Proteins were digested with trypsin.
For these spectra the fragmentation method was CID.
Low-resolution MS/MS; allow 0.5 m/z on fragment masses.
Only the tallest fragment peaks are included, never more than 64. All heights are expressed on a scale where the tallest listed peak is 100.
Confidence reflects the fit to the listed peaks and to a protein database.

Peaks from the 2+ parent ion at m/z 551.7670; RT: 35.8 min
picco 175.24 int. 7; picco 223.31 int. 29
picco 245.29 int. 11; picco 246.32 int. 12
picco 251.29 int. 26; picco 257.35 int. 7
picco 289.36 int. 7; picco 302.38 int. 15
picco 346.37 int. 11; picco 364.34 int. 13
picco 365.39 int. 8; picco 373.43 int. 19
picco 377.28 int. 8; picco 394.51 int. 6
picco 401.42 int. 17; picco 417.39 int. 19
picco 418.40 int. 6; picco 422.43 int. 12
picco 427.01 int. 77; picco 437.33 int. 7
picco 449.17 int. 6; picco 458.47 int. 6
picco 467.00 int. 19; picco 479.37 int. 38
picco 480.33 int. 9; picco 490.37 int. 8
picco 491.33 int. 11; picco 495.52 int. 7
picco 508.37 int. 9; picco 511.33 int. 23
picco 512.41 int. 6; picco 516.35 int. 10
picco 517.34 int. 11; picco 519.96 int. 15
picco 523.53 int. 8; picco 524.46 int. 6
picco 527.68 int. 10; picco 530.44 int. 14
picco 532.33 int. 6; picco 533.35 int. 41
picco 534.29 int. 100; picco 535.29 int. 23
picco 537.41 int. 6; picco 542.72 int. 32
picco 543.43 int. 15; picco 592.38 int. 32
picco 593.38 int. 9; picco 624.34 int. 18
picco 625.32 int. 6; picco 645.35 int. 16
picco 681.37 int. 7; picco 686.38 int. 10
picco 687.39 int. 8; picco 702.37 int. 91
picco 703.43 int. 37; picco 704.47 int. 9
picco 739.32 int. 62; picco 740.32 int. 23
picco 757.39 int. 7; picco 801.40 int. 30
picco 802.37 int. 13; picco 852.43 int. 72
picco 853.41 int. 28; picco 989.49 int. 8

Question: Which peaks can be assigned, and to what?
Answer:
ion	m/z
a(2)+	223.31
b(2)+	251.29
b(3)-H2O+	346.37
b(3)+	364.34
y(4)+	422.43
y(8)++	427.01
y(5)+	479.37
y(5)+ iso1	480.33
y(9)++	508.37
b(4)+	511.33
b(4)+ iso1	512.41
precursor-H2O++	542.72
y(6)+	592.38
y(6)+ iso1	593.38
b(5)+	624.34
b(5)+ iso1	625.32
b(6)+	681.37
y(7)+	739.32
y(7)+ iso1	740.32
y(8)+	852.43
y(8)+ iso1	853.41

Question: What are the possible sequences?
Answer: SYIM(+15.99)LGGSMK
Probability correct: 0.99